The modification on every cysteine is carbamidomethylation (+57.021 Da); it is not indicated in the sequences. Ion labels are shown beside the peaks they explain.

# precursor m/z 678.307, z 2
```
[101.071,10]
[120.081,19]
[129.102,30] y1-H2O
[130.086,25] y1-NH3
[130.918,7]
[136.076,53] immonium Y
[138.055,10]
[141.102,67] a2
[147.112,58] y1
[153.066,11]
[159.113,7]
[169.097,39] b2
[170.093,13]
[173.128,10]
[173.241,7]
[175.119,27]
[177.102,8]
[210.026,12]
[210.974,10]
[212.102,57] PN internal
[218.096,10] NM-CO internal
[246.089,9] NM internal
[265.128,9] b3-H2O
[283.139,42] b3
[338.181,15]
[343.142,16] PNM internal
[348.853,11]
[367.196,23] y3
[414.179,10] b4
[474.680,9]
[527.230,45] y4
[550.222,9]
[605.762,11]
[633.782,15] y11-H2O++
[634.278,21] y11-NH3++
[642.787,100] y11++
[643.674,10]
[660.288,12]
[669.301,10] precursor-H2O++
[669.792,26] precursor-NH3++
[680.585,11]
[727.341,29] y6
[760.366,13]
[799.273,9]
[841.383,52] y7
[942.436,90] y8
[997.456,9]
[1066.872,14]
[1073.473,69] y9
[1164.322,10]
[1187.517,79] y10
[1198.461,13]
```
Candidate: APNMTNSLCGYK (99%)
Modified residues: only the fixed ones
Theoretical neutral mass: 1354.6010 Da
Share of listed intensity explained: 76%
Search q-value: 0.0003
Organism: Marchantia polymorpha
Measured neutral mass: 1354.599 Da

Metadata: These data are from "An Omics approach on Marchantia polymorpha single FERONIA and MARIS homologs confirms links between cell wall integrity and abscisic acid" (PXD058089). The origin of the sample is Marchantia polymorpha. Sample details: run type: fraction series; material: thallus with rhizoids; pooled conditions: Tak-1, Tak-2, Mpfer-1, Mpmri-1; extract: strong cation exchange fractionation; fraction: SCX fraction 5. Digestion was done with trypsin. Recorded with HCD fragmentation (instrument: Q Exactive Plus).